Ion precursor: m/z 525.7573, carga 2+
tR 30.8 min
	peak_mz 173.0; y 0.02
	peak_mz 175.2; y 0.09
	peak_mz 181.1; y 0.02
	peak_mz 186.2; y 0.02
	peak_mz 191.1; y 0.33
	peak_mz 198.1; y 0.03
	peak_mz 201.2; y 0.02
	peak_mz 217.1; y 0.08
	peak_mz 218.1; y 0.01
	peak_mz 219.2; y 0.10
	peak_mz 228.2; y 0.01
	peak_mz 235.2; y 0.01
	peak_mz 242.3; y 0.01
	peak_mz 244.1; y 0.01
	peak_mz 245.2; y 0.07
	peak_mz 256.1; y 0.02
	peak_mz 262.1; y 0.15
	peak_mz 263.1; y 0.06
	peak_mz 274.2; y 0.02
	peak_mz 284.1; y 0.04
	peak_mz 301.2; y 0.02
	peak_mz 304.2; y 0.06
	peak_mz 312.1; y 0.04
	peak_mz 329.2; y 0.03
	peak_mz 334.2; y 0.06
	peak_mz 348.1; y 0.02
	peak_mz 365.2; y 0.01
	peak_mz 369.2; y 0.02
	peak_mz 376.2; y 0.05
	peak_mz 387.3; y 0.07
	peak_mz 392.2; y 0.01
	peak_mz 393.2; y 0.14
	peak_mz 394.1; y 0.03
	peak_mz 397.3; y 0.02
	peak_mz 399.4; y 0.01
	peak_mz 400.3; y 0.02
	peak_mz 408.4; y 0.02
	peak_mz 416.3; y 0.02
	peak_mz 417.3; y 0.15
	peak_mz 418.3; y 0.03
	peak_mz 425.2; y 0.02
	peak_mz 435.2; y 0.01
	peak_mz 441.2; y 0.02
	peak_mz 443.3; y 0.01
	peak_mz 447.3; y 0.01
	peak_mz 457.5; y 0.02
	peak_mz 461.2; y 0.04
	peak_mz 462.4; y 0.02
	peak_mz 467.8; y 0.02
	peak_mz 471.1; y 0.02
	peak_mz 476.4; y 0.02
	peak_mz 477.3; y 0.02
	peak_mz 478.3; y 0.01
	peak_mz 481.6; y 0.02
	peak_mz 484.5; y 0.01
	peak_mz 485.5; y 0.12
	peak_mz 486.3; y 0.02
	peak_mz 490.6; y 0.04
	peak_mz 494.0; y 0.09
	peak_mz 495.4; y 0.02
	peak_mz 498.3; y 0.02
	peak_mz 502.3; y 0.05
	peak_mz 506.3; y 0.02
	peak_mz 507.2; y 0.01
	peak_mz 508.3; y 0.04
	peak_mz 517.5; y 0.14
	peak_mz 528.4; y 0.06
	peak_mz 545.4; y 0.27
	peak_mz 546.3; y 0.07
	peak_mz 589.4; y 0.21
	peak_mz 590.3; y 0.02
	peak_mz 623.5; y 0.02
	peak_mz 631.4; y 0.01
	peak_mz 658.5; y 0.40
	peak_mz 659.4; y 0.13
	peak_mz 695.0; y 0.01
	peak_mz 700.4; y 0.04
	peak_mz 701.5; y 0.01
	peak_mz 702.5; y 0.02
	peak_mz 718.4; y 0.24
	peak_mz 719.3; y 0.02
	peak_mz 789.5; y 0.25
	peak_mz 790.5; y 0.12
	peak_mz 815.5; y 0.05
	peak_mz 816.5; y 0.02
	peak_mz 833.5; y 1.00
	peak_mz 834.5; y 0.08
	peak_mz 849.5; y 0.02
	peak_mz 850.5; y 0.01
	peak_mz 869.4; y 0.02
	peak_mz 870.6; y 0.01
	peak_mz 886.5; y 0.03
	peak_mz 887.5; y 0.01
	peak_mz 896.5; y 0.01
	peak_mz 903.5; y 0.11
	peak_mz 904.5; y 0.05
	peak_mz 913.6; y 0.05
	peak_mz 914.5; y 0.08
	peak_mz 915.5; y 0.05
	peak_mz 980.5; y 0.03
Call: M(+15.99)NMLQLER, probability 99%
Mods: oxidation on M1 | Chemical formula: C42H75N13O14S2 | Theoretical neutral mass: 1049.4998 Da | Precursor mass error: +0.2 ppm | Share of listed intensity explained: 36% | Cleavages seen: 7 of 7 | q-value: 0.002
Matched peaks: y1 at 175.2, b2-NH3 at 245.2, b2 at 262.1, y2 at 304.2, b3-NH3 at 376.2, b3 at 393.2, b3+i at 394.1, y3-NH3 at 400.3, y3 at 417.3, y3+i at 418.3, b4 at 506.3, y4-NH3 at 528.4, y4 at 545.4, y4+i at 546.3, y5 at 658.5, y5+i at 659.4, y6 at 789.5, y6+i at 790.5, y7-NH3 at 886.5, y7-NH3+i at 887.5, y7 at 903.5, y7+i at 904.5

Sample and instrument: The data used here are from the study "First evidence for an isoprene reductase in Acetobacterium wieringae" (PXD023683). Sample details: organism: enrichment culture (Acetobacterium wieringae and Comamonas sp.); material: cells; medium: H2/bicarbonate minimal medium; treatment: isoprene; time: 10 days. Digest: trypsin. Which instrument and fragmentation? Orbitrap Fusion Lumos and HCD. Fragments were measured at unit resolution, so match them within 0.5 m/z.